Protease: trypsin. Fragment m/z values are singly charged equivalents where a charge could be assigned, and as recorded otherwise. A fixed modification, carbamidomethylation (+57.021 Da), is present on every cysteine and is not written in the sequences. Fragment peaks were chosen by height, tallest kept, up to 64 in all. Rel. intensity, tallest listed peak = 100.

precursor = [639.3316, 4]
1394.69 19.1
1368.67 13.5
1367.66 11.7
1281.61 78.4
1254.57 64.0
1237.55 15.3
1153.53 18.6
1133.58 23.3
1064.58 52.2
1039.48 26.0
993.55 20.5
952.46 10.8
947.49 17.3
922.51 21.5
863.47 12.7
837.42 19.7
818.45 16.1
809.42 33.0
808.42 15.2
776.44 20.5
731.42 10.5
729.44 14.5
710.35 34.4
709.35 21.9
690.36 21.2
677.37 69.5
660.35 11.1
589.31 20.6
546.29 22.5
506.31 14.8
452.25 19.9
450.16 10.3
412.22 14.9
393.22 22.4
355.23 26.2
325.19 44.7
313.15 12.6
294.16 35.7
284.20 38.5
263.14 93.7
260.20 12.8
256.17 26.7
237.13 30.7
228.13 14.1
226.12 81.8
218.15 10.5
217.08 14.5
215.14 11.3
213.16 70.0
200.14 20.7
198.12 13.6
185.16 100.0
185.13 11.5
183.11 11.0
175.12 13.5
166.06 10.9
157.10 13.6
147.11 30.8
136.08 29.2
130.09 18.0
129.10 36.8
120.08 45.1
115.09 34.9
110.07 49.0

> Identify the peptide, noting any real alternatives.
VHGVLNGVSPQVITNSDFTHSFAK - confident

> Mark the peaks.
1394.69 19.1 none
1368.67 13.5 y12 iso1
1367.66 11.7 y12
1281.61 78.4 none
1254.57 64.0 y11
1237.55 15.3 y11-NH3
1153.53 18.6 y10
1133.58 23.3 none
1064.58 52.2 none
1039.48 26.0 y9
993.55 20.5 none
952.46 10.8 y8
947.49 17.3 none
922.51 21.5 none
863.47 12.7 b9
837.42 19.7 y7
818.45 16.1 none
809.42 33.0 none
808.42 15.2 none
776.44 20.5 b8
731.42 10.5 none
729.44 14.5 none
710.35 34.4 none
709.35 21.9 none
690.36 21.2 y6
677.37 69.5 b7
660.35 11.1 b7-NH3
589.31 20.6 y5
546.29 22.5 none
506.31 14.8 b5
452.25 19.9 y4
450.16 10.3 none
412.22 14.9 int. VSPQ
393.22 22.4 b4
355.23 26.2 none
325.19 44.7 int. PQV
313.15 12.6 int. SPQ
294.16 35.7 b3
284.20 38.5 none
263.14 93.7 none
260.20 12.8 none
256.17 26.7 none
237.13 30.7 b2
228.13 14.1 none
226.12 81.8 none
218.15 10.5 y2
217.08 14.5 none
215.14 11.3 none
213.16 70.0 none
200.14 20.7 y2-H2O
198.12 13.6 none
185.16 100.0 none
185.13 11.5 none
183.11 11.0 y3++
175.12 13.5 none
166.06 10.9 none
157.10 13.6 none
147.11 30.8 y1
136.08 29.2 none
130.09 18.0 y1-NH3
129.10 36.8 y1-H2O
120.08 45.1 F immonium
115.09 34.9 none
110.07 49.0 H immonium

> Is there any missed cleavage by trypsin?
No missed cleavages.

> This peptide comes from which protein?
SFRICE_009682 (SFRICE_009682, A0A2H1WEE5, Spodoptera frugiperda), residues 214 to 237.